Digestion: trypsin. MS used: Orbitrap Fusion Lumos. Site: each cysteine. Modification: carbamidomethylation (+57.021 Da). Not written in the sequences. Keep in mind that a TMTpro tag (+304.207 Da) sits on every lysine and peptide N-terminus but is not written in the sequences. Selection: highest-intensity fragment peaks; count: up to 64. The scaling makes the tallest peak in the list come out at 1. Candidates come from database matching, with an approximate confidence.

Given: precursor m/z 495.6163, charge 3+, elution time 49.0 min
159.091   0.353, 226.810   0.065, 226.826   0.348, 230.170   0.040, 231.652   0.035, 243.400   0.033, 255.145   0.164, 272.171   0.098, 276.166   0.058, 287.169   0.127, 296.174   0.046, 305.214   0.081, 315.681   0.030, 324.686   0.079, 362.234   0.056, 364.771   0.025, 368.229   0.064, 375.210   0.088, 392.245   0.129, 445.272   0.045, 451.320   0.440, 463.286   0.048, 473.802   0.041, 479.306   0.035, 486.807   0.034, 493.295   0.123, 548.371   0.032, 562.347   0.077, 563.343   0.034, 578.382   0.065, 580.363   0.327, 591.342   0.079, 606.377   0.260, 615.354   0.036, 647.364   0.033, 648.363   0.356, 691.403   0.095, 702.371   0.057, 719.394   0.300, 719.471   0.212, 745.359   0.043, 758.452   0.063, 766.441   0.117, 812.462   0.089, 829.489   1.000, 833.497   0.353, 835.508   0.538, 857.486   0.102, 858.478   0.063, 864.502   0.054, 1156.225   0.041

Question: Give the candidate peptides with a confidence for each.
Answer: GTQGAWEK - very high

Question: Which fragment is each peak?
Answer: 159.091 Imm-W, 305.214 whole tag, 362.234 b1, 375.210 y3-NH3 2+, 445.272 b2-H2O, 451.320 y1, 463.286 b2, 562.347 y2-H2O, 563.343 a3, 580.363 y2, 591.342 b3, 648.363 b4, 691.403 a5, 702.371 b5-NH3, 719.394 b5, 766.441 y3